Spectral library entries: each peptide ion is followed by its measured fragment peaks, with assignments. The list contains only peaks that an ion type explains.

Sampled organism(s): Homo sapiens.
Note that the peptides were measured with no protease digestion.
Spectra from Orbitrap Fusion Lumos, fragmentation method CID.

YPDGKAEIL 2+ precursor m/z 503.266
233.128 ... 9 <a2> / 243.133 ... 6 <internal-EI> / 245.185 ... 16 <y2> / 261.123 ... 15 <b2> / 376.150 ... 8 <b3> / 421.734 ... 100 <y8^2> /
428.713 ... 8 <b8-H2O^2> / 437.718 ... 58 <b8^2> / 630.381 ... 11 <y6> / 745.408 ... 56 <y7> / 761.348 ... 29 <b7> / 842.465 ... 22 <y8> /
874.433 ... 49 <b8>
Assignment confidence: secure